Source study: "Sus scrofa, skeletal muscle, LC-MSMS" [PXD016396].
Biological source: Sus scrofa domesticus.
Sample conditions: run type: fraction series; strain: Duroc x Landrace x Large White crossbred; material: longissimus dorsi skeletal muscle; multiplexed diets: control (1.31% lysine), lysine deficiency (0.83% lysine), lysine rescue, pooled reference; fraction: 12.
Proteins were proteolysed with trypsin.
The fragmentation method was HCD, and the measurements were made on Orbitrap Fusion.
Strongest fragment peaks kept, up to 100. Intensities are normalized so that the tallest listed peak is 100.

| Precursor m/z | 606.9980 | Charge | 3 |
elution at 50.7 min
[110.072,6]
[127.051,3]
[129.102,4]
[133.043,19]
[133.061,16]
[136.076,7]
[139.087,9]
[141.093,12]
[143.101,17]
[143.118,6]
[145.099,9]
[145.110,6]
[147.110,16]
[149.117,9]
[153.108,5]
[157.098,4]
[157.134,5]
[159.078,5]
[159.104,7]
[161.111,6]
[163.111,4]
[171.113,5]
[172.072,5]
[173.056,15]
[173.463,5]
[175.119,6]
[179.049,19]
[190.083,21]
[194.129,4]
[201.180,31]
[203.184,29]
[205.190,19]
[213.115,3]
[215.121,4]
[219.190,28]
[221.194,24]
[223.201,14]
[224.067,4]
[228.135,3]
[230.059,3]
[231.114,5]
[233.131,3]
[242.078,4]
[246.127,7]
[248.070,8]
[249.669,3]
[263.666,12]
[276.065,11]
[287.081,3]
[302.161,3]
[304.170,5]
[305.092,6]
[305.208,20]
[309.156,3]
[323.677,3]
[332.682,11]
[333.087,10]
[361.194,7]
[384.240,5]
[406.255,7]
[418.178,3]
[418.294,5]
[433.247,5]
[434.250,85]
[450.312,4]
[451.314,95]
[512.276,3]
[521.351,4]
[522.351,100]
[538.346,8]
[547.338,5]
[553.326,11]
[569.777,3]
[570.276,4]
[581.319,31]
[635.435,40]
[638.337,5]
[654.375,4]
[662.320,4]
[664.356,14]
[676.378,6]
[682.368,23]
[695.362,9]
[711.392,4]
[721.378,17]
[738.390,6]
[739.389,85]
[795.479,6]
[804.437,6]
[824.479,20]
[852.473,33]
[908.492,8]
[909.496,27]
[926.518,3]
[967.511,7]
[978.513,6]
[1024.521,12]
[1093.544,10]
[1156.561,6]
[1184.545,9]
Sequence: [iTRAQ8plex]-EFTGLGN[Deamidated]C[Carbamidomethyl]LAK[iTRAQ8plex]
Certainty: 98%
Competing matches: none
Modifications: an iTRAQ 8-plex tag on the N-terminus, deamidation on N7, carbamidomethylation on C8 and an iTRAQ 8-plex tag on K11 | Elemental formula: C66[13C]14H131N19[15N]2O24S | Monoisotopic mass: 1817.9807 Da | Mass error: -4.7 ppm | Explained intensity: 54% | Bonds covered: 10 of 10 | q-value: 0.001 | Observed mass: 1817.972 Da
Ions assigned:
C(cam) immonium 133.043
int GL-CO 143.118
int GL 171.113
int GN[Deamidated] 173.056
int GLG 228.135
int N[Deamidated]C[Carbamidomethyl]-CO 248.070
int N[Deamidated]C[Carbamidomethyl] 276.065
a1 406.255
b1 434.250
y1 451.314
y2 522.351
a2 553.326
b2 581.319
y3 635.435
a3 654.375
b3-H2O 664.356
b3 682.368
a4 711.392
b4-H2O 721.378
b4 739.389
a5 824.479
b5 852.473
b6 909.496
y6 967.511
b7 1024.521
b8 1184.545